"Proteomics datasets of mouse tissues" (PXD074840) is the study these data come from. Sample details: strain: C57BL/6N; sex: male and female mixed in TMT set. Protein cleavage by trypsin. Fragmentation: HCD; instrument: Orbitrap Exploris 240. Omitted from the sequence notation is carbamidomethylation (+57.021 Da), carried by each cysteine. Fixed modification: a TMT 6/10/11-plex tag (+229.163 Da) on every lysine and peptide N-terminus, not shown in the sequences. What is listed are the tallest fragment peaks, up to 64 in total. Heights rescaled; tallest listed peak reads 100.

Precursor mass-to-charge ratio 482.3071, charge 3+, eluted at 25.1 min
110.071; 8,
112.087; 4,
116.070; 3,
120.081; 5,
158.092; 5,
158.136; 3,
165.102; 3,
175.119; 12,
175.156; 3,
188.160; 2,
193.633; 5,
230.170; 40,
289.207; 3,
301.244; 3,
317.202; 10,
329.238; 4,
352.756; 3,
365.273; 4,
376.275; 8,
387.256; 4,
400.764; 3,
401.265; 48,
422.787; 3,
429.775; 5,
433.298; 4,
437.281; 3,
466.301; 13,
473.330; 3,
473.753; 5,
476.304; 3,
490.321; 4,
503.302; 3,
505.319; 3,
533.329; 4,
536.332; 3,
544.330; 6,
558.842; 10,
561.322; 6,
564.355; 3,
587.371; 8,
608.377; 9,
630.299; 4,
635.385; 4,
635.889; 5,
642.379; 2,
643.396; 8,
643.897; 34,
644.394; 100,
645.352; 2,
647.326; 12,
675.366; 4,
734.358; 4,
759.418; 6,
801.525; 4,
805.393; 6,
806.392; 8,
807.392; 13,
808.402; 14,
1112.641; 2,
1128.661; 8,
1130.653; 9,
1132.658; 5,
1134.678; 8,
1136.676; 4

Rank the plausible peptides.
VKDGPGGK
Confidence: 99%
Other contenders: none in contention

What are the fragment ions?
mz,ion
644.394,y5
401.265,b3^2
230.170,intact tag
558.842,y7^2
587.371,y4
376.275,y1
759.418,y6
429.775,b4^2
490.321,y3
801.525,b3
433.298,y2
329.238,b1
301.244,a1
476.304,precursor-H2O^3